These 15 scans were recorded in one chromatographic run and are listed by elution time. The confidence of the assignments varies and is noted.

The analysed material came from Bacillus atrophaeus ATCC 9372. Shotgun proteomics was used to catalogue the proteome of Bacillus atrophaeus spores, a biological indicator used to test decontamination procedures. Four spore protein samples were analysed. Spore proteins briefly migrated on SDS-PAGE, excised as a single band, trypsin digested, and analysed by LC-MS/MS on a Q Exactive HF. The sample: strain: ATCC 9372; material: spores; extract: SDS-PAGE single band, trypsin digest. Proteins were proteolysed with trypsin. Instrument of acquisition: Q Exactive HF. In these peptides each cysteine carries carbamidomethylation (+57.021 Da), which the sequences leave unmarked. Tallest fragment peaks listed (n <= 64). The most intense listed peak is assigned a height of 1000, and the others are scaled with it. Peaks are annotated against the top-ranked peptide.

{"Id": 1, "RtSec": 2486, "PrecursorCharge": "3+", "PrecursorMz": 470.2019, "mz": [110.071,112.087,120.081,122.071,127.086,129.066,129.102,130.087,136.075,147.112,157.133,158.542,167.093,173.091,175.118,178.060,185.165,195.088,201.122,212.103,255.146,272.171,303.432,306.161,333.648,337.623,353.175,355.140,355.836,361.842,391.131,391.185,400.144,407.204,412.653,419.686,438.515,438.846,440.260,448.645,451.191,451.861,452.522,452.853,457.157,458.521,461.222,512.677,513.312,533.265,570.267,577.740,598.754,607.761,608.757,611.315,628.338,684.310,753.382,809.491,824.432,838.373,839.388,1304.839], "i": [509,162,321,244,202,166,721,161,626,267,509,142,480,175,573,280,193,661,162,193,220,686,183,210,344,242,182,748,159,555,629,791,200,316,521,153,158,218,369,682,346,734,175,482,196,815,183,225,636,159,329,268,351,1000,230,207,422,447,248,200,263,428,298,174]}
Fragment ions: y11^2 (607.76) | y2 (272.17) | b9^2 (448.65) | b2 (195.09) | y4 (513.31) | b8^2 (391.13) | Y immonium (136.08) | y1 (175.12) | H immonium (110.07) | a2 (167.09) | y5 (628.34) | y11-H2O^2 (598.75) | y12^3 (451.19) | b10^2 (512.68) | y2-NH3 (255.15) | y5-NH3^2 (306.16) | y5-NH3 (611.32) | R-NH3 immonium (112.09)
Candidate: GHGGYVGDDQIPR + a calcium ion in place of two protons (+37.947 Da) (site open)
Confidence in the match: 90%
Could also be: none close

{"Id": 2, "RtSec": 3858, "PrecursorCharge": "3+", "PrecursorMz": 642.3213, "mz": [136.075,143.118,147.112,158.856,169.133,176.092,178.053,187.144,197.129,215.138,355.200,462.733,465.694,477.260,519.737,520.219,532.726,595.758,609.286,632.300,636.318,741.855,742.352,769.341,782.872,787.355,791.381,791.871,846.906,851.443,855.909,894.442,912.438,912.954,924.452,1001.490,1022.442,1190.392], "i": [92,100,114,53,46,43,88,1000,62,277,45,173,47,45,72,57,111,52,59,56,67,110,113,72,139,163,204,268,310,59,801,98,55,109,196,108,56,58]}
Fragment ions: nothing assigned
Candidate: unassigned

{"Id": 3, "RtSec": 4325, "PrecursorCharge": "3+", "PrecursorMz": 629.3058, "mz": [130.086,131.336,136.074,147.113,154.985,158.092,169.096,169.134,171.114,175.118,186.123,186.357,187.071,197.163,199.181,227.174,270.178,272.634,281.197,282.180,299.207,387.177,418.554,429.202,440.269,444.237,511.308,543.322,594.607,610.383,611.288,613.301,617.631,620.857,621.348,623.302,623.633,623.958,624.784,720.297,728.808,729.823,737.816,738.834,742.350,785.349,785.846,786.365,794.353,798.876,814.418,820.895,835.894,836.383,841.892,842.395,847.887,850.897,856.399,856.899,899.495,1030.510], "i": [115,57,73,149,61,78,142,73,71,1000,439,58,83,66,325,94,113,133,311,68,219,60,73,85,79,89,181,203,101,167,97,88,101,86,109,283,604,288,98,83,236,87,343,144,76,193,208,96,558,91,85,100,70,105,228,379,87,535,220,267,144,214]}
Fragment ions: nothing assigned
Candidate: unknown

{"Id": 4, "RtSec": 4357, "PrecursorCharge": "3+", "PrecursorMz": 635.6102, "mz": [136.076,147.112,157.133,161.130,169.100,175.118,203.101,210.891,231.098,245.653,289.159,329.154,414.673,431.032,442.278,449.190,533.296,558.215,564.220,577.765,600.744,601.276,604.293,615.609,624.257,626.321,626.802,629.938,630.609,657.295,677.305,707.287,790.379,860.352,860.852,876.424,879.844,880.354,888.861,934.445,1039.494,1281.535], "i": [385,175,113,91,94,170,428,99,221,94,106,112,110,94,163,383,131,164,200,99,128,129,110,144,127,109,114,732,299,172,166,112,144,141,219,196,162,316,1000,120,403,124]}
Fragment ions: y17^2 (888.86) | parent-NH3^3 (629.94) | Y immonium (136.08) | y4 (449.19) | y17-NH3^2 (880.35) | y16^2 isotope (860.85) | y5 (564.22) | y1 (175.12) | y6 (677.31) | b11^2 (558.22) | y17-H2O^2 (879.84) | y7 (790.38) | y16^2 (860.35) | y3 (289.16) | b2-NH3 (169.10)
Candidate: KGAEAEYAAADIIDCGGR plus a calcium ion in place of two protons (+37.947 Da), site not determined
Confidence in the match: 40%
Could also be: other (60%)

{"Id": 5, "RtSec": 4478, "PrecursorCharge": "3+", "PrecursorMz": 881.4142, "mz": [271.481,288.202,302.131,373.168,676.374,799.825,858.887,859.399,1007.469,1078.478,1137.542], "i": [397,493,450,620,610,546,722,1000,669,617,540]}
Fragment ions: y8 (1007.47) | b4 (373.17) | y19^2 (1078.48) | y5 (676.37) | y2 (288.20) | b3 (302.13)
Candidate: TAEAIKM(+15.99)EIGSAESAEESDKMEIR picked at isotope +1
Confidence in the match: 90%
Could also be: none close
PTMs: oxidation on M7
Theoretical neutral mass: 2640.2259 Da
Stretches of unproven order: T1-E3, K6-E16, E17-D19, K20-E22, I23-R24

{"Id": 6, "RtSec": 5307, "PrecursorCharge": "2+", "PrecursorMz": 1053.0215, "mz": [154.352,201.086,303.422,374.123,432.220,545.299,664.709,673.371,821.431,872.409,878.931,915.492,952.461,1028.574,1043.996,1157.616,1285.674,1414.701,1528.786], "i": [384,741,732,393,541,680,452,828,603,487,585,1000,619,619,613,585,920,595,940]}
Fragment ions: y8 (915.49) | y13 (1528.79) | y11 (1285.67) | y6 (673.37) | b2 (201.09) | y5 (545.30) | y16^2 (952.46) | y9 (1028.57) | parent-NH3^2 (1044.00) | y14^2 (821.43) | y12 (1414.70) | y15^2 (878.93) | y10 (1157.62) | y4 (432.22)
Candidate: AEFDLNEQEINKQLGEAR picked at isotope +1
Confidence in the match: 99%
Could also be: none close
PTMs: none
Theoretical neutral mass: 2103.0233 Da
Stretches of unproven order: A1-E2, N11-K12, G15-R18

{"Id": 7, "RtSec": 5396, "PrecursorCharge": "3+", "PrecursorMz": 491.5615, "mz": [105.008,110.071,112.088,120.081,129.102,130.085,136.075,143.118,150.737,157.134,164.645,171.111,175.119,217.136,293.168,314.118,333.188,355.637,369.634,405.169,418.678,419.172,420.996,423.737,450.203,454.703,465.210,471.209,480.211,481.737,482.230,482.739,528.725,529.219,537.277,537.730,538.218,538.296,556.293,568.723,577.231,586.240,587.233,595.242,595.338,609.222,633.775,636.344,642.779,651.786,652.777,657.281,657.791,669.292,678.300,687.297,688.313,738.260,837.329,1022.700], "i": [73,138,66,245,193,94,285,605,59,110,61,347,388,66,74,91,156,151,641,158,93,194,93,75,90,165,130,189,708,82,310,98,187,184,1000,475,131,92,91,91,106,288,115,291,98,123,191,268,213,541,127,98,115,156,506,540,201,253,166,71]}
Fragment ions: y5 (537.28) | y9^2 (480.21) | a2 (143.12) | y12^2 (651.79) | y13^2 (687.30) | y13-H2O^2 (678.30) | y10^2 (537.73) | y1 (175.12) | b2 (171.11) | y11^2 (595.24) | y11-H2O^2 (586.24) | y6 (636.34) | b7 (738.26) | F immonium (120.08) | y12-H2O^2 (642.78) | y9-H2O^2 (471.21) | y10-H2O^2 (528.73) | y10-NH3^2 (529.22) | b8 (837.33) | y3 (333.19) | R-NH3 immonium (112.09)
Candidate: VALDDGEVVGFSAR plus a calcium ion in place of two protons (+37.947 Da), site not determined
Confidence in the match: 90%
Could also be: none close

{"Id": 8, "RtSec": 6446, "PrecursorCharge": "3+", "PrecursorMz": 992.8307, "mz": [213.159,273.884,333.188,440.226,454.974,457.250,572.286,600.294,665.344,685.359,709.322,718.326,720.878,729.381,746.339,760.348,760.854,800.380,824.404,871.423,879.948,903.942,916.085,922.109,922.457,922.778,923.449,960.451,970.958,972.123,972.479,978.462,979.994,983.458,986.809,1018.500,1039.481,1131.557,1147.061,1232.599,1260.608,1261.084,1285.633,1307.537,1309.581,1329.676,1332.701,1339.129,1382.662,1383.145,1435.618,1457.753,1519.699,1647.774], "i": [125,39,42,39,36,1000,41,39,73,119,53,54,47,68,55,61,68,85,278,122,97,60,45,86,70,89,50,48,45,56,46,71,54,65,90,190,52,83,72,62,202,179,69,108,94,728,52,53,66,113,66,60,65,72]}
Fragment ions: y4 (457.25) | y12 (1329.68) | b16^2 (824.40) | b24^2 (1260.61) | y9 (1018.50) | b2 (213.16) | y8 (871.42) | y6 (685.36) | parent-H2O^3 (986.81) | y26^3 (922.11) | y7 (800.38) | y10 (1131.56) | y12^2 (665.34) | b16 (1647.77) | b15^2 isotope (760.85) | y13^2 (729.38) | y26^2 (1382.66) | b15 (1519.70) | b15^2 (760.35) | y13 (1457.75) | b19^2 (979.99) | y25^2 (1339.13) | b8 (709.32) | b11 (1039.48) | b18^2 (923.45) | y13-NH3^2 (720.88) | y5 (572.29) | y4-NH3 (440.23)
Candidate: LVSGGTGDDSKGYFIKPTIFADLDPNAR with a sodium ion in place of a proton (+21.982 Da); the site is not settled
Confidence in the match: 40%
Could also be: other (60%)

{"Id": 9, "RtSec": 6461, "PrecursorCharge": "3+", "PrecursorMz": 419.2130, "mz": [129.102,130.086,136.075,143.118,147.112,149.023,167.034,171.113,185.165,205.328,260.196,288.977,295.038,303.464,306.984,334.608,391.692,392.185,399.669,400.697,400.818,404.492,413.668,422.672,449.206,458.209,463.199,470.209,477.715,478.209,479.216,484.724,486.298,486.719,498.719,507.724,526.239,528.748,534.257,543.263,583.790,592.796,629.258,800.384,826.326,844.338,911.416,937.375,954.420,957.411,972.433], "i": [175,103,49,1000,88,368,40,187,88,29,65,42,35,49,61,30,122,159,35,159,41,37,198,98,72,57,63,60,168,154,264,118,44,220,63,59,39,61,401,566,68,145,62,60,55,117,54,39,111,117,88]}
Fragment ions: a2 (143.12) | y9^2 (543.26) | y9-H2O^2 (534.26) | y8^2 (486.72) | b2 (171.11) | y1-H2O (129.10) | y8-H2O^2 (477.72) | y6^2 (400.70) | y6-NH3^2 (392.19) | y8-NH3^2 (478.21) | y10^2 (592.80) | y6-H2O^2 (391.69) | y8-H2O (954.42) | y1-NH3 (130.09) | y8 (972.43) | y1 (147.11) | y7-H2O^2 (449.21) | y10-H2O^2 (583.79) | y2 (260.20) | y6 (800.38) | y7^2 (458.21) | Y immonium (136.08)
Candidate: AVLGDYLPELK, carrying a calcium ion in place of two protons (+37.947 Da) at an undetermined site
Confidence in the match: 90%
Could also be: none close

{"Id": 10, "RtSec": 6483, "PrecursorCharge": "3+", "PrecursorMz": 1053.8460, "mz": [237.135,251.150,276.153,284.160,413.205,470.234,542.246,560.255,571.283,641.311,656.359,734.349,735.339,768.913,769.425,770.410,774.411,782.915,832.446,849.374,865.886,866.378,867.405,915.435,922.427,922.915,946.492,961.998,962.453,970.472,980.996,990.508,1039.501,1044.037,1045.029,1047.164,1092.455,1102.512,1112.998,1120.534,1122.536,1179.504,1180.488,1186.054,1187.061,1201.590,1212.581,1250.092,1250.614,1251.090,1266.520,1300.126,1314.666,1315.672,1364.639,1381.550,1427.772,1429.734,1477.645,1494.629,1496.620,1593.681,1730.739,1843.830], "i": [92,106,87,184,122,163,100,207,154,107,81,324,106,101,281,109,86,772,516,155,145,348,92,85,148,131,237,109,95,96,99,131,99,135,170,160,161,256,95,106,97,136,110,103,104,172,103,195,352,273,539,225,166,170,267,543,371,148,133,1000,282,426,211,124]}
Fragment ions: y13 (1494.63) | b14^2 (782.92) | y12 (1381.55) | y11 (1266.52) | b15^2 (832.45) | y14 (1593.68) | b13 (1427.77) | y6 (734.35) | b25-NH3^2 (1364.64) | b10 (1102.51) | b17^2 (946.49) | y15 (1730.74) | b5 (560.26) | y22^2 (1250.09) | b3-H2O (284.16) | b11 (1201.59) | b12 isotope (1315.67) | b12 (1314.67) | y4 (470.23) | y9 (1092.46) | parent-H2O^3 (1047.16) | y7 (849.37) | y5 (571.28) | y16^2 (922.43) | y15^2 (865.89) | y10 (1179.50) | y16 (1843.83) | b4-H2O (413.21) | b6-H2O (641.31) | int. LH (251.15) | y21^2 (1186.05) | b22^2 (1212.58) | b5-H2O (542.25) | b18-H2O^2 (981.00) | b9-NH3 (970.47) | int. HV (237.14) | y2 (276.15) | b14-NH3^2 (774.41)
Candidate: STLEEVKEADVILHVIDSSNEDYTGHEK picked at isotope +2
Confidence in the match: 99%
Could also be: none close
PTMs: none
Theoretical neutral mass: 3156.5099 Da
Stretches of unproven order: S1-E5, E8-D10, N20-E21, G25-H26, E27-K28

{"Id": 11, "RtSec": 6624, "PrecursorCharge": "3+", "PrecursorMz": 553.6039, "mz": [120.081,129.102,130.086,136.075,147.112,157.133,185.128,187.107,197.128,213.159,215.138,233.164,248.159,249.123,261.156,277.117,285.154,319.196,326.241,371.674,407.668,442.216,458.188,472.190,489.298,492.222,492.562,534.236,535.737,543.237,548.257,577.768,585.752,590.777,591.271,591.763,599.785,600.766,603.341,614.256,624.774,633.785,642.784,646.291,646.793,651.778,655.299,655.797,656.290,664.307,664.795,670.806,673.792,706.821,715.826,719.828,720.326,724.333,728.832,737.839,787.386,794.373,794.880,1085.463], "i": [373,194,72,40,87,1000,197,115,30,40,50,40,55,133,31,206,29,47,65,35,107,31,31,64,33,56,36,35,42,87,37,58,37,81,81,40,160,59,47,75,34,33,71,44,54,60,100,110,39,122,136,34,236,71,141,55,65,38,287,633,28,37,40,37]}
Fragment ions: a2 (157.13) | y13^2 (737.84) | F immonium (120.08) | y13-H2O^2 (728.83) | int. FE (277.12) | b2 (185.13) | y1-H2O (129.10) | y11^2 (599.79) | int. FE-CO (249.12) | y12^2 (664.31) | y12-NH3^2 (655.80) | y12-H2O^2 (655.30) | y1 (147.11) | y10^2 (543.24) | y11-H2O^2 (590.78) | y11-NH3^2 (591.27) | y1-NH3 (130.09) | y2 (248.16) | y6 (603.34) | y3 (319.20) | y14^2 isotope (794.88) | int. IF-CO (233.16) | y14^2 (794.37) | y10 (1085.46) | y10-H2O^2 (534.24) | y5 (489.30) | int. IF (261.16) | int. ING (285.15)
Candidate: AIFEISDEINGLATK and a calcium ion in place of two protons (+37.947 Da), position not fixed by the fragments
Confidence in the match: 90%
Could also be: none close

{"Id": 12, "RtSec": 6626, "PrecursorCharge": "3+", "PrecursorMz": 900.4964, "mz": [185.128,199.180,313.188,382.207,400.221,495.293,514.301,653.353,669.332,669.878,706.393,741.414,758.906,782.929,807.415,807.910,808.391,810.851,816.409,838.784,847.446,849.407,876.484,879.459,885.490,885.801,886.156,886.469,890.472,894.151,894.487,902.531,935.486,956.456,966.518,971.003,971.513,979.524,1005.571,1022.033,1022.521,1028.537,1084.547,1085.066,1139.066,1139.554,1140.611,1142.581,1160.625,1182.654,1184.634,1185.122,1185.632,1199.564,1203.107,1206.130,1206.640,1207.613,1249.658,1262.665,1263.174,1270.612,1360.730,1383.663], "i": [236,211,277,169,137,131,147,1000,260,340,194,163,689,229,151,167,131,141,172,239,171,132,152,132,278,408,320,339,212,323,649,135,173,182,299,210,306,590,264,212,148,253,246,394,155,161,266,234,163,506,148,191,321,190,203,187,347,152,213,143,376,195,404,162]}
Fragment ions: y13^2 (758.91) | y15^2 (894.49) | y17^2 (979.52) | b11 (1182.65) | y12 (1360.73) | y19-NH3^2 (1085.07) | b23^2 isotope (1263.17) | b22^2 isotope (1206.64) | b12^2 (669.88) | parent-H2O^3 (894.15) | y21-NH3^2 isotope (1185.63) | y17-NH3^2 isotope (971.51) | b3 (313.19) | b21^2 (1140.61) | y9 (1005.57) | y18-NH3^2 (1028.54) | y22^3 (838.78) | b2 (185.13) | b14^2 (782.93) | y17-NH3^2 (971.00) | y6 (706.39) | y21-NH3^2 (1185.12) | b22^2 (1206.13) | y16-NH3^2 (935.49) | y14^2 (816.41) | b15^2 (847.45) | b4-H2O (382.21) | y14-NH3^2 (807.91) | b7 (741.41) | y14-H2O^2 (807.42) | y21-H2O^2 (1184.63) | b23^2 (1262.67) | b4 (400.22) | b5-H2O (495.29)
Candidate: ALQSILDAVRDRPEETVVSTVMLR picked at isotope +1
Confidence in the match: 90%
Could also be: none close
PTMs: none
Theoretical neutral mass: 2697.4483 Da
Stretches of unproven order: A1-L2, I5-D7, A8-V9, P13-E14, T16-V18, S19-V21

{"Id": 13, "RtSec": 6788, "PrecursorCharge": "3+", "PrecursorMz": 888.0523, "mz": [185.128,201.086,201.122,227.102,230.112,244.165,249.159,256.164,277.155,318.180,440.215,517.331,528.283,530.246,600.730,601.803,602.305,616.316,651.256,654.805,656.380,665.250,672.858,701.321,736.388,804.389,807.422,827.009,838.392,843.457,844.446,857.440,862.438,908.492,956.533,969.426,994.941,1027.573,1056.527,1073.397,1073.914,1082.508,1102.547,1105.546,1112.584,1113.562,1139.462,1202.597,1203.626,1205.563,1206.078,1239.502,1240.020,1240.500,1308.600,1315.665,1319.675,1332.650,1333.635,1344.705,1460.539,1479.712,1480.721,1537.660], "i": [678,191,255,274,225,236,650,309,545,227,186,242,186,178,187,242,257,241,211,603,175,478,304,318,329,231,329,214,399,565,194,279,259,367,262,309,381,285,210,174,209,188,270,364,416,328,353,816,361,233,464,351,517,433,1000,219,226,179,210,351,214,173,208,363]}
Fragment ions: y11 (1202.60) | b2 (185.13) | y17^2 (994.94) | y10 (1105.55) | y19^2 (1139.46) | y21^2 (1239.50) | b3 (256.16) | y8 (862.44) | y11^2 isotope (602.31) | y11^2 (601.80) | y5 (517.33) | b12 (1460.54) | y12 (1333.64)
Candidate: ALAECEPVYEEMPGWTEDITGVK with a potassium ion in place of a proton (+37.956 Da); the site is not settled
Confidence in the match: 40%
Could also be: other (60%)

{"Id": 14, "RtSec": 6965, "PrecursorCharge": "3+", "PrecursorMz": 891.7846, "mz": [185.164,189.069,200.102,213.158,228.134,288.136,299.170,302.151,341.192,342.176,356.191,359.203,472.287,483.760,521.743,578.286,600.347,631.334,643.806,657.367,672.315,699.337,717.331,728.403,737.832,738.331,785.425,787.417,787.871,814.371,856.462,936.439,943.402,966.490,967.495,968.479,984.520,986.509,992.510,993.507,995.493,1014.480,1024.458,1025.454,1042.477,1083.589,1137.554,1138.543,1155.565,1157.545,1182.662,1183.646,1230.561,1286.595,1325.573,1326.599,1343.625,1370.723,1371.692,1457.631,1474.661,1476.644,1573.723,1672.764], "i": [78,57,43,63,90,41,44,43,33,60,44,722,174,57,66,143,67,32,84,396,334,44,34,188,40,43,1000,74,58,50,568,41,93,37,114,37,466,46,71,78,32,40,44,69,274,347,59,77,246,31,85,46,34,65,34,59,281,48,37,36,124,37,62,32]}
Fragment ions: y8 (785.43) | y3 (359.20) | y9 (856.46) | y10 (984.52) | y6 (657.37) | y11 (1083.59) | b14 (1343.63) | b11 (1042.48) | b12 (1155.57) | y7 (728.40) | y4 (472.29) | y10-NH3 (967.50) | b10 (943.40) | y4-NH3^2 (228.13) | y12 (1182.66) | int. VI-CO (185.16) | b12-NH3 (1138.54) | b11-NH3 (1025.45) | y5 (600.35) | b13 (1286.60) | int. VI (213.16) | y3-NH3 (342.18) | b12-H2O (1137.55) | b14-NH3 (1326.60) | int. MG (189.07) | y10-H2O^2 (483.76) | b9 (814.37) | int. VQA (299.17) | b8 (699.34) | b4 (356.19) | int. QA (200.10) | int. IMG (302.15) | a11 (1014.48) | y3-H2O (341.19)
Candidate: AGINGSQADEVIMGM(+15.99)VVQAGAGQIPSR picked at isotope +1
Confidence in the match: 90%
Could also be: none close
PTMs: oxidation on M15
Theoretical neutral mass: 2671.3058 Da
Stretches of unproven order: A1-N4, G5-A8, P25-R27

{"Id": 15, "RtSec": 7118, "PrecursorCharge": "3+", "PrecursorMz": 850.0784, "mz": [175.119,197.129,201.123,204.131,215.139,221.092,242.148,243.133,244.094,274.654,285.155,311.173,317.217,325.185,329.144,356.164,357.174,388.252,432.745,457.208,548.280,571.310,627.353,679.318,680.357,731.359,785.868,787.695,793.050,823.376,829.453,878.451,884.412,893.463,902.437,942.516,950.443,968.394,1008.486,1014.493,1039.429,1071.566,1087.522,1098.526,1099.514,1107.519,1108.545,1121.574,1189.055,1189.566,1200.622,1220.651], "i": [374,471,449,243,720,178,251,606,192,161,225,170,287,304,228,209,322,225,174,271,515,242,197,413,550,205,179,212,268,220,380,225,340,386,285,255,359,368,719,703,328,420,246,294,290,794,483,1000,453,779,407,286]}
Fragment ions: y10 (1121.57) | a2 (215.14) | y9 (1008.49) | b2 (243.13) | y6 (680.36) | y8 (893.46) | b8-H2O (884.41) | int. DLQ (357.17) | y3 (317.22) | y11 (1220.65) | b8 (902.44) | b4-H2O (457.21) | int. AAV (242.15) | int. DNV (329.14) | y4 (388.25) | b3-H2O (356.16)
Candidate: ELMTADLQYCTVLDNVYEAAVK picked at isotope +2
Confidence in the match: 90%
Could also be: none close
PTMs: only the fixed ones
Theoretical neutral mass: 2545.2080 Da
Stretches of unproven order: E1-L2, M3-Q8, Y9-T11, N15-V16, Y17-E18, A20-K22